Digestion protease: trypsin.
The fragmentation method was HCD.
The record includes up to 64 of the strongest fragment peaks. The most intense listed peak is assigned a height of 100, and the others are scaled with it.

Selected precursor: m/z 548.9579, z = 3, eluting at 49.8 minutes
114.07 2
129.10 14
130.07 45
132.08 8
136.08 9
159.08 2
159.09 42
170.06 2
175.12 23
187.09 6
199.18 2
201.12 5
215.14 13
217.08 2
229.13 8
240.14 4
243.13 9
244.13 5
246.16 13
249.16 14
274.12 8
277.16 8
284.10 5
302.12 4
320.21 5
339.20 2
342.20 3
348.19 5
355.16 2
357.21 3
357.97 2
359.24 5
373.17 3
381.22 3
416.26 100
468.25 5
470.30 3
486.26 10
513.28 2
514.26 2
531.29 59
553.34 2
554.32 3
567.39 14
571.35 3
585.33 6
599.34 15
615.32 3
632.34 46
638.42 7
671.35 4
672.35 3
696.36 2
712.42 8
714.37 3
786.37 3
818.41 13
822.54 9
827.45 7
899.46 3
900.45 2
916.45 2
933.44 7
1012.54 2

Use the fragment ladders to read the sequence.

With m/z 548.9579 and charge 3+, the precursor has a neutral mass of 1643.852 Da.

From the C-terminus, the y series, with water plus one proton (19.018) as its origin:
y1 175.12: +156.10 = R
y2 246.16: +71.04 = A
y3 359.24: +113.08 = L/I
y4 416.26: +57.02 = G
y5 531.29: +115.03 = D
y6 632.34: +101.05 = T
y7 818.41: +186.07 = W
y8 933.44: +115.03 = D
Remaining mass between the last y ion and MH+: 711.42 = unidentified residues

Beginning at a proton (1.007), read the b ions from the N-terminus:
b2 243.13: +242.12 = a gap that fits E + L/I, or K + N (order open)
b4 486.26: +243.13 = a gap that fits D + K, or R + S (order open)
b5 599.34: +113.08 = L/I
b6 712.42: +113.08 = L/I
b7 827.45: +115.03 = D

Together the steps give {242.12}{243.13}LLDWTDGLAR, with each open stretch written as its mass. L stands for leucine or isoleucine, which have the same mass.

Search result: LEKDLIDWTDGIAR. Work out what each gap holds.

The gap of 242.12 is LE, calculated 242.127.
The gap of 243.13 is KD, calculated 243.122.
Its calculated mass is 1643.852 Da, and the precursor gives 1643.852.

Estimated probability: 99%
Peaks accounted for:
mz,ion
175.12,y(1)
246.16,y(2)
359.24,y(3)
416.26,y(4)
531.29,y(5)
632.34,y(6)
818.41,y(7)
933.44,y(8)
243.13,b(2)
486.26,b(4)
599.34,b(5)
712.42,b(6)
827.45,b(7)
229.13,y(2)-NH3
513.28,y(5)-H2O
514.26,y(5)-NH3
468.25,b(4)-H2O
215.14,a(2)
571.35,a(5)
217.08,int. TD
244.13,int. KD
274.12,int. DW-CO
302.12,int. DW
342.20,int. DLI
355.16,int. EKD-H2O
357.21,int. KDL
373.17,int. EKD
470.30,int. KDLI
159.09,immonium W